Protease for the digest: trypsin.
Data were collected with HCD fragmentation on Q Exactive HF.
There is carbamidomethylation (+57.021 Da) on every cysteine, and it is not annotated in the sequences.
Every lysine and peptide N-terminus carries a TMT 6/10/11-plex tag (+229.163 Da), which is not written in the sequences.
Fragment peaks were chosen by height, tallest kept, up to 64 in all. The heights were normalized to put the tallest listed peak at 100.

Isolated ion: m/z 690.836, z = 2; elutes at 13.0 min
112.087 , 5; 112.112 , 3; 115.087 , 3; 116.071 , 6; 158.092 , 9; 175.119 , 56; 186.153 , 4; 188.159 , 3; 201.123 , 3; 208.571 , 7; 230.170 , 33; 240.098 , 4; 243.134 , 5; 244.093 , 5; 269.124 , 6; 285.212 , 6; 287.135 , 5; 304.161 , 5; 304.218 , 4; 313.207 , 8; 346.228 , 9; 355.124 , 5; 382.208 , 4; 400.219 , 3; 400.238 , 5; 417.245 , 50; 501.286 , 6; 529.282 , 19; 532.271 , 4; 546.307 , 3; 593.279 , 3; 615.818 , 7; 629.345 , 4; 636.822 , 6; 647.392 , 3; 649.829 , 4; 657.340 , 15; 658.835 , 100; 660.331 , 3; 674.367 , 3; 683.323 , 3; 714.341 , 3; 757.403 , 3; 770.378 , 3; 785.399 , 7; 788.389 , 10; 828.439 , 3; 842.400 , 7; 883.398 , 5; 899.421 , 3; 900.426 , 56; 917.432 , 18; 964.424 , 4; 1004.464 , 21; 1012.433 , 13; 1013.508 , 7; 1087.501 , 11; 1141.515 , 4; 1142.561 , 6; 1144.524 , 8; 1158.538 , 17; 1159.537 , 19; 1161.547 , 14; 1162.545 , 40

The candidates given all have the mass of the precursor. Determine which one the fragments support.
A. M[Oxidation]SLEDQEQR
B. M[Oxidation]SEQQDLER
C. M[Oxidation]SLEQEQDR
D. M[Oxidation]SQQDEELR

B. Match counts for b and y ions: 3 for A, 10 for B, 3 for C and 5 for D.

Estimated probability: 0.99
What each peak is:
112.087	imm. R-NH3
158.092	y1-NH3
175.119	y1
230.170	intact tag
287.135	y2-NH3
304.161	y2
400.219	y3-NH3
400.238	b2-CH4SO
417.245	y3
529.282	b3-CH4SO
532.271	y4
593.279	b3
657.340	b4-CH4SO
658.835	p-CH4SO²⁺
660.331	y5
770.378	y6-H2O
785.399	b5-CH4SO
788.389	y6
899.421	y7-H2O
900.426	b6-CH4SO
917.432	y7
964.424	b6
1004.464	y8
1013.508	b7-CH4SO